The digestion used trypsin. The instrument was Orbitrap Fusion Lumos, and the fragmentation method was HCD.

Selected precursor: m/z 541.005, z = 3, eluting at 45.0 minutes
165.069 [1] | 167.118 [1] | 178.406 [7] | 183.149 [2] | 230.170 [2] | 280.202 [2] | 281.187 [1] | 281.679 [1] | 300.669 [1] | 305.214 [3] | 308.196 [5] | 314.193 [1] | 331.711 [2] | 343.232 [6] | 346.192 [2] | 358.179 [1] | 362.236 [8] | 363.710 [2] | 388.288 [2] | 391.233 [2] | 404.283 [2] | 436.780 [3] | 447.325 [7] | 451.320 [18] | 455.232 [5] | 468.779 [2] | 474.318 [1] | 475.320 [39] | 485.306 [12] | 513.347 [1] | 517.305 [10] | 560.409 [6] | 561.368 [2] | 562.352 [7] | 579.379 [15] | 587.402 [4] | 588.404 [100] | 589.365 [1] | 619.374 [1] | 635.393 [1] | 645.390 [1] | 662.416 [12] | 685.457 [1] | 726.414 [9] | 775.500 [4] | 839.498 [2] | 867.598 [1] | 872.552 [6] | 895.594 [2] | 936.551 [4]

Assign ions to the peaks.
451.320  y1
579.379  y2
726.414  y3
363.710  y3(2+)
839.498  y4
936.551  y5
468.779  y5(2+)
517.305  y6(2+)
362.236  b1
475.320  b2
588.404  b3
685.457  b4
895.594  b6
561.368  y2-H2O
562.352  y2-NH3
281.679  y2-NH3(2+)
662.416  y3-CH4SO
331.711  y3-CH4SO(2+)
775.500  y4-CH4SO
872.552  y5-CH4SO
436.780  y5-CH4SO(2+)
485.306  y6-CH4SO(2+)
447.325  a2
560.409  a3
867.598  a6
308.196  internal LPP
358.179  internal PLM(+15.99)
455.232  internal PPLM(+15.99)
305.214  intact tag

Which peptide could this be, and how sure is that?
{"(+304.21)-GILPPLM(+15.99)QK(+304.21)": 0.99}